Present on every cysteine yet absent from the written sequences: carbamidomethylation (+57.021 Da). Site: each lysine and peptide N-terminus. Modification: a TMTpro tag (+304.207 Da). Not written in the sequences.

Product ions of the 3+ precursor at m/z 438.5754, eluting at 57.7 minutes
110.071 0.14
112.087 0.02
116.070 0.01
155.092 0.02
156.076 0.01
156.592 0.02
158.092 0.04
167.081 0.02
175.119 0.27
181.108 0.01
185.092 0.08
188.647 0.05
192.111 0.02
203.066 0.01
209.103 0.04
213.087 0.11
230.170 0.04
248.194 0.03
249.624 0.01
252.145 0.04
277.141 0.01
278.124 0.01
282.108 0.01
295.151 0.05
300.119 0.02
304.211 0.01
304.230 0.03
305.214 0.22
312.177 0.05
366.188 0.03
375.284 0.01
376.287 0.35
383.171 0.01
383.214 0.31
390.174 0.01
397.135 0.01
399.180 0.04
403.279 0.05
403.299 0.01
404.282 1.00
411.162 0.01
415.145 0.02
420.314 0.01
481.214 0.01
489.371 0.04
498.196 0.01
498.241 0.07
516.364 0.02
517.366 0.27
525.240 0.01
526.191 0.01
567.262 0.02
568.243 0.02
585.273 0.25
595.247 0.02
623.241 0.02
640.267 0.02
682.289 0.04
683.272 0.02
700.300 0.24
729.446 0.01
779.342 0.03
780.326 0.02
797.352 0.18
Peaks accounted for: 110.071 Imm-H | 112.087 Imm-R-NH3 | 156.592 y2++ | 158.092 y1-NH3 | 175.119 y1 | 181.108 AH-CO internal | 185.092 PD-CO internal | 192.111 y3++ | 203.066 DS internal | 209.103 AH internal | 213.087 PD internal | 249.624 y4++ | 282.108 PDS-H2O internal | 295.151 y2-NH3 | 300.119 PDS internal | 305.214 tag ion | 312.177 y2 | 366.188 y3-NH3 | 376.287 a1 | 383.214 y3 | 390.174 y7-H2O++ | 399.180 y7++ | 404.282 b1 | 411.162 SDAH internal | 415.145 PDSD internal | 481.214 y4-NH3 | 489.371 a2 | 498.241 y4 | 517.366 b2 | 567.262 y5-H2O | 568.243 y5-NH3 | 585.273 y5 | 623.241 PDSDAH internal | 682.289 y6-H2O | 683.272 y6-NH3 | 700.300 y6 | 729.446 b4 | 779.342 y7-H2O | 780.326 y7-NH3 | 797.352 y7
Match: VIPDSDAHR
Confidence: 99%
Elemental formula: C50[13C]7H93N15[15N]2O18; Mass error: -1.2 ppm; Explained intensity: 90%; Protein's organism: Homo sapiens; Precursor neutral mass: 1312.704 Da; Stretches of unproven order: none

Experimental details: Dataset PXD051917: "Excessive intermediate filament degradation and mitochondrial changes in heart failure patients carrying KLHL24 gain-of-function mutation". The sample analysed here came from Homo sapiens. Proteins were proteolysed with trypsin. Setup: Orbitrap Exploris 480, HCD.